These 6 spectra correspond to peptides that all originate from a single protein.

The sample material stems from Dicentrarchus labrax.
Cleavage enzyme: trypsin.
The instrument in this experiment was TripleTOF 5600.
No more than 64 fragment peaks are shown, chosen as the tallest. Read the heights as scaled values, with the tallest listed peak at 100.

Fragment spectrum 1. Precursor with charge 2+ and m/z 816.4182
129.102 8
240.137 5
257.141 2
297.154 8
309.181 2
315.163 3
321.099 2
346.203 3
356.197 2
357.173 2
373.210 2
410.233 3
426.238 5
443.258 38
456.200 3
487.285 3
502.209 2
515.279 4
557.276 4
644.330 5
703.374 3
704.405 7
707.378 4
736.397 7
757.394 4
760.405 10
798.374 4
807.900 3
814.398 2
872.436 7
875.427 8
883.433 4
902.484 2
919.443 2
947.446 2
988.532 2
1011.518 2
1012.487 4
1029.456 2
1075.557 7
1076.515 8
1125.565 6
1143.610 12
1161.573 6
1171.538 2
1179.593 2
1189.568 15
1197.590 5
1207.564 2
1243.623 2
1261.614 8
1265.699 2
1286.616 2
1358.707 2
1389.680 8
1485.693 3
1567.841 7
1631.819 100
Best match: LEKGESIDGM(+15.99)IPAQK
Probability correct: 99%
Competing matches: n/a
Matched peaks: y1-H2O (129.102), internal-PAQ (297.154), internal-EKG (315.163), y3 (346.203), b4-H2O (410.233), y4-NH3 (426.238), y4 (443.258), b6 (644.330), y6 (703.374), b7 (757.394), y7 (760.405), parent-NH3^2 (807.900), b8 (872.436), y8 (875.427), y9 (988.532), b10-CH4SO (1012.487), y10 (1075.557), a11 (1161.573), b11 (1189.568), y12-H2O (1243.623), y12 (1261.614), b12 (1286.616), y13 (1389.680), parent (1631.819)

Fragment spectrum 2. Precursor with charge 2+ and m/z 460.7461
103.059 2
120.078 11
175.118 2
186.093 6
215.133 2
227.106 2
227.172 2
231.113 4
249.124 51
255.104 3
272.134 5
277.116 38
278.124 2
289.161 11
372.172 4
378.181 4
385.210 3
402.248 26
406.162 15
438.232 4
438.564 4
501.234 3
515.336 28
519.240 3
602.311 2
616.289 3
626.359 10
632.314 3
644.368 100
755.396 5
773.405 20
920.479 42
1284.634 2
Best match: FEEILNR
Probability correct: 99%
Competing matches: n/a
Matched peaks: F immonium (120.078), y1 (175.118), internal-IL (227.172), a2 (249.124), y2-NH3 (272.134), b2 (277.116), y2 (289.161), internal-EEI (372.172), y3-NH3 (385.210), y3 (402.248), b3 (406.162), b4-H2O (501.234), y4 (515.336), b4 (519.240), y5-H2O (626.359), b5 (632.314), y5 (644.368), y6-H2O (755.396), y6 (773.405), parent (920.479)

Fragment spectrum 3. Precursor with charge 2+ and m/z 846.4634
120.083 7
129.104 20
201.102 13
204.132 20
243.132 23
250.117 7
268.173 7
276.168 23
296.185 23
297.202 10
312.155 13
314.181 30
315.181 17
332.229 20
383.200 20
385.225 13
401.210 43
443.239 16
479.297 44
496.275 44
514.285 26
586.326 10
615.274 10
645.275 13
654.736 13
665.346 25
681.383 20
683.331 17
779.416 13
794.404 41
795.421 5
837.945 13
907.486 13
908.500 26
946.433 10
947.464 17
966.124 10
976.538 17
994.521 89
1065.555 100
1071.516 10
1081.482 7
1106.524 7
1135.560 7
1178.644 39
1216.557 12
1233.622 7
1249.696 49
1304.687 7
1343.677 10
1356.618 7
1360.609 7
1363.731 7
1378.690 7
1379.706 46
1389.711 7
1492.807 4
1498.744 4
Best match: LSIEALASLEGEFKGK
Probability correct: 98%
Competing matches: n/a
Matched peaks: F immonium (120.083), y1-H2O (129.104), y2 (204.132), internal-IE (243.132), internal-FK (276.168), y3 (332.229), y4 (479.297), b5-H2O (496.275), b5 (514.285), y7 (794.404), parent-NH3^2 (837.945), y8 (907.486), y9 (994.521), y10 (1065.555), y11 (1178.644)

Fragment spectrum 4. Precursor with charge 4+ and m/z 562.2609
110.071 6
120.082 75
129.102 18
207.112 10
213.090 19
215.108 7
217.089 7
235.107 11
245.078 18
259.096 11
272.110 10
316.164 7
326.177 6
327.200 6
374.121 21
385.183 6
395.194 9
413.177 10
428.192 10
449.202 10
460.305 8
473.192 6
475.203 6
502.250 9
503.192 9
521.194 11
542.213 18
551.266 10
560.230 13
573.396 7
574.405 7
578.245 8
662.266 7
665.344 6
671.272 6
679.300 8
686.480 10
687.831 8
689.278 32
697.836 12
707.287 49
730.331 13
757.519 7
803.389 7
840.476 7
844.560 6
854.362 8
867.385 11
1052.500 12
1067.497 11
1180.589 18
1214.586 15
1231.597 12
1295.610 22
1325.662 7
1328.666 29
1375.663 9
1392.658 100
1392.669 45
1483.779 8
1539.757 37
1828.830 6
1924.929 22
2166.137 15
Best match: FSVDEEFPDLSLHNNHM(+15.99)AK
Probability correct: 99%
Competing matches: n/a
Matched peaks: H immonium (110.071), F immonium (120.082), y1-H2O (129.102), a2 (207.112), b2 (235.107), internal-DE (245.078), b3-H2O (316.164), internal-DEE (374.121), b4 (449.202), y4 (502.250), b5-H2O (560.230), b5 (578.245), y12-H2O^2 (687.831), b6-H2O (689.278), b6 (707.287), y6 (730.331), y7-CH4SO (803.389), b7 (854.362), y7 (867.385), y9 (1067.497), y10 (1180.589), y11 (1295.610), y12-CH4SO (1328.666), y12-NH3 (1375.663), y12 (1392.669), y13 (1539.757)

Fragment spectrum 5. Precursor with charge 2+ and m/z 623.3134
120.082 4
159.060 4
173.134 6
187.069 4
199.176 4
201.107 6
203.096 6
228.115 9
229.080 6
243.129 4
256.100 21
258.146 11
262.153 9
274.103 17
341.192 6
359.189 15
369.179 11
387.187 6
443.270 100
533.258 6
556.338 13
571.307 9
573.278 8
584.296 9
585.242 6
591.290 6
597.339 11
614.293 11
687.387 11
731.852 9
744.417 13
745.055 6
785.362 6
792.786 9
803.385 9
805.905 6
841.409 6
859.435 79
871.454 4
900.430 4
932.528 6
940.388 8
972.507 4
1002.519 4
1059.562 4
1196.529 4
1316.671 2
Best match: GESIDGMIPAQK
Probability correct: 99%
Competing matches: n/a
Matched peaks: b2 (187.069), y2-NH3 (258.146), b3 (274.103), b4-H2O (369.179), b4 (387.187), y4 (443.270), y5 (556.338), parent-H2O^2 (614.293), y6 (687.387), y7 (744.417), b8-H2O (785.362), y8-H2O (841.409), y8 (859.435), b9 (900.430), y9 (972.507), y10 (1059.562)

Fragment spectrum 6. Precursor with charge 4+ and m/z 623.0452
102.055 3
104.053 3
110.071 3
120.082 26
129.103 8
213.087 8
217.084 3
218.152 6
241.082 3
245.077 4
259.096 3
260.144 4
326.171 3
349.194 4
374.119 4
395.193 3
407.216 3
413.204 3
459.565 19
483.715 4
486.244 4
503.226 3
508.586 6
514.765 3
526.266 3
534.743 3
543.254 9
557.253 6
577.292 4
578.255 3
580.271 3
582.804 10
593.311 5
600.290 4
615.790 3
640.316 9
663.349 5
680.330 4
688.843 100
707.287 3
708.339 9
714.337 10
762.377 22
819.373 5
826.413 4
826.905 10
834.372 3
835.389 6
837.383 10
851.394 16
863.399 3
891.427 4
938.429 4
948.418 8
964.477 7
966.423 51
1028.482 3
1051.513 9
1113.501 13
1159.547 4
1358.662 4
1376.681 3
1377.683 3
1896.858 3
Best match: MKFSVDEEFPDLSLHNNHMAK
Probability correct: 99%
Competing matches: n/a
Matched peaks: E immonium (102.055), M immonium (104.053), H immonium (110.071), F immonium (120.082), y1-H2O (129.103), internal-PD (213.087), internal-DE-CO (217.084), y2 (218.152), internal-EE-H2O (241.082), internal-DE (245.077), internal-EE (259.096), b2 (260.144), internal-PDL (326.171), y3 (349.194), internal-DEE (374.119), b3 (407.216), internal-PDLS (413.204), y12^3 (459.565), b8^2 (483.715), y4 (486.244), y13^3 (508.586), y9^2 (526.266), b9^2 (557.253), y10^2 (582.804), b5 (593.311), y5 (600.290), y11^2 (640.316), internal-PDLSLH (663.349), y12-NH3^2 (680.330), y12^2 (688.843), b6 (708.339), y6 (714.337), y13^2 (762.377), b7-H2O (819.373), y14^2 (826.905), y7-NH3 (834.372), b7 (837.383), y7 (851.394), y15^2 (891.427), a8 (938.429), b8-H2O (948.418), y8 (964.477), b8 (966.423), y9 (1051.513), b9 (1113.501), y12-H2O (1358.662), y12 (1376.681), y12 M+1 (1377.683), y16 (1896.858)

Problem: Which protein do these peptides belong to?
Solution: creatine kinase (ckmb, A0A8C4FDU7).

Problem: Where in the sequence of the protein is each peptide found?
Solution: MKFSVDEEFPDLSLHNNHMAK (16-36), FSVDEEFPDLSLHNNHMAK (18-36), LSIEALASLEGEFKGK (161-176), FEEILNR (312-318), LEKGESIDGMIPAQK (371-385), GESIDGMIPAQK (374-385).

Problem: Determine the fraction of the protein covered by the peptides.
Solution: 15% of the protein: 59 of 385 residues.